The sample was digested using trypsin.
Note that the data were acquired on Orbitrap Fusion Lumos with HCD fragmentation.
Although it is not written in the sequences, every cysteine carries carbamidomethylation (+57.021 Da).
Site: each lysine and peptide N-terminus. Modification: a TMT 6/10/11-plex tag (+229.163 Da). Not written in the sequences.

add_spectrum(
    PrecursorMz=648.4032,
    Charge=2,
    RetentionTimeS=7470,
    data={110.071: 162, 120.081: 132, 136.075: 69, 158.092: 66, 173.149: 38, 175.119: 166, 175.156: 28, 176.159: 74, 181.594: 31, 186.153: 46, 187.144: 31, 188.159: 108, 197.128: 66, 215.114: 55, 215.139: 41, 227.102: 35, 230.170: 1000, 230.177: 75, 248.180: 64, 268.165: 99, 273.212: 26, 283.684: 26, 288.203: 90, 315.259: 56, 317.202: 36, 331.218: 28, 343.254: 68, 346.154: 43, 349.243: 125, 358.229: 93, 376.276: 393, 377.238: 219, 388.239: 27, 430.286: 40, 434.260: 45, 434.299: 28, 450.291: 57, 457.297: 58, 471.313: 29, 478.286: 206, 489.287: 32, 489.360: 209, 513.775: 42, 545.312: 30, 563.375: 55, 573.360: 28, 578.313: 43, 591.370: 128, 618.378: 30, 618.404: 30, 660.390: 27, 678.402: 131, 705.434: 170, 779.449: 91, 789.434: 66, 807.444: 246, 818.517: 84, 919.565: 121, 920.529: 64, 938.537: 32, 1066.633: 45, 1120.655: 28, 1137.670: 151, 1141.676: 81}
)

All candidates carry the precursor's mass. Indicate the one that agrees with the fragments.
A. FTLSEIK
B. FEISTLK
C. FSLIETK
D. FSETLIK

A fits best.

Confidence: very strong
Annotated peaks: 376.276 (y1), 489.360 (y2), 618.404 (y3), 705.434 (y4), 818.517 (y5), 919.565 (y6), 377.238 (b1), 478.286 (b2), 591.370 (b3), 678.402 (b4), 807.444 (b5), 920.529 (b6), 573.360 (b3-H2O), 660.390 (b4-H2O), 789.434 (b5-H2O), 349.243 (a1), 450.291 (a2), 563.375 (a3), 779.449 (a5), 187.144 (TL-CO internal), 197.128 (TL-H2O internal), 215.139 (TL internal), 120.081 (F immonium), 230.170 (cleaved tag)